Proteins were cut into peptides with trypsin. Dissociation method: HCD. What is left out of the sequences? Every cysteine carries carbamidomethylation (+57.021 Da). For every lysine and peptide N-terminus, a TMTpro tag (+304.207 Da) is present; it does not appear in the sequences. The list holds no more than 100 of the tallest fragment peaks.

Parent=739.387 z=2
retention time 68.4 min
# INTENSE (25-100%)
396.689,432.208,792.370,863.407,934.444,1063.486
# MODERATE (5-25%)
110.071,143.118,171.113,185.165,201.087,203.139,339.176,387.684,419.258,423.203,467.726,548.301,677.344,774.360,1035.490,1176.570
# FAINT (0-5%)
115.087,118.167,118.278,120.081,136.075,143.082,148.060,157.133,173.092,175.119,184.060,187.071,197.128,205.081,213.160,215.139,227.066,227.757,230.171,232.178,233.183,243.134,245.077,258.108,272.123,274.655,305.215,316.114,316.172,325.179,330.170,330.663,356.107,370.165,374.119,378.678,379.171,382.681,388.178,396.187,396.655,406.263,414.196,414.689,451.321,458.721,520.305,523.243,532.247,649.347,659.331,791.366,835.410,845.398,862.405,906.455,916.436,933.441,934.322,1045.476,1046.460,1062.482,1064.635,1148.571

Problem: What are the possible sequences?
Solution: NEEDAAELVAL (confident)

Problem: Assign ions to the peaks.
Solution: 115.087 (AA-CO internal), 143.082 (AA internal), 143.118 (VA-CO internal), 171.113 (VA internal), 173.092 (AE-CO internal), 185.165 (LV-CO internal), 187.071 (DA internal), 201.087 (AE internal), 203.139 (y2), 213.160 (LV internal), 215.139 (EL-CO internal), 227.066 (ED-H2O internal), 243.134 (EL internal), 245.077 (ED internal), 258.108 (DAA internal), 272.123 (AAE internal), 305.215 (tag ion), 316.114 (EDA internal), 356.107 (EED-H2O internal), 374.119 (EED internal), 419.258 (b1), 520.305 (a2), 548.301 (b2), 649.347 (a3), 659.331 (b3-H2O), 677.344 (b3), 774.360 (b4-H2O), 792.370 (b4), 835.410 (a5), 845.398 (b5-H2O), 863.407 (b5), 906.455 (a6), 916.436 (b6-H2O), 934.444 (b6), 1035.490 (a7), 1045.476 (b7-H2O), 1046.460 (b7-NH3), 1063.486 (b7), 1148.571 (a8), 1176.570 (b8)

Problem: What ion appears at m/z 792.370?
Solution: Identity of m/z 792.370: b4 - the first 4 residues (NEED), charge 1+.